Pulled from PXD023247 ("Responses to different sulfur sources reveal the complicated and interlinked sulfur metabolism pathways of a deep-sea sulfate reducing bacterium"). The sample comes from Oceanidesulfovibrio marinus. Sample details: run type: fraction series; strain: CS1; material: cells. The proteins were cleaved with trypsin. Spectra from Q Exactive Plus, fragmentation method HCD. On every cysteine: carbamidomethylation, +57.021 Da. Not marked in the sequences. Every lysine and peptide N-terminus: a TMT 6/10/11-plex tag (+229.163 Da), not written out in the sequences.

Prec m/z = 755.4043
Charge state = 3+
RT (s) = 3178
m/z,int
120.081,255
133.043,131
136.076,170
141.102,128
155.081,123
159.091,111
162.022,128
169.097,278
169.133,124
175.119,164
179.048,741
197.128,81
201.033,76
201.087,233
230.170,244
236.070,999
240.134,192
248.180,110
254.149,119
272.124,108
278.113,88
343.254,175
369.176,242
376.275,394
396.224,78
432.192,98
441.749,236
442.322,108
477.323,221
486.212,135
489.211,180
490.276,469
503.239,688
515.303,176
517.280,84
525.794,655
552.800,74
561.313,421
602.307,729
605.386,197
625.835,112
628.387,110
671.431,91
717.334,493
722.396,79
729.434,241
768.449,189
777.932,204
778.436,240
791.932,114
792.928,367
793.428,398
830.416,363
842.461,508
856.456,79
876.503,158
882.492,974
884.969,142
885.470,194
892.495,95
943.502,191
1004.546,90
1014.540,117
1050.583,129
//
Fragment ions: 175.119 y1 +R; 503.239 y4 +PAC; 602.307 y5 +V; 717.334 y6 +D; 830.416 y7 +L; 943.502 y8 +I; 1014.540 y9 +A; 343.254 b1 +I; 442.322 b2 +V; 605.386 b3 +Y; 768.449 b4 +Y; 882.492 b5 +N; 1050.583 b7 +PA; 486.212 y4-NH3; 240.134 int PAA; 272.124 int AAE; 369.176 int PAAE; 133.043 imm C(cam); 136.076 imm Y; 230.170 tag ion
Ranked matches:
1) IVYYNPAAEAILDVPACR, 99%
Molecular formula: C100[13C]4H163N24[15N]O29S
Share of listed intensity explained: 37%
Neutral mass: 2263.191 Da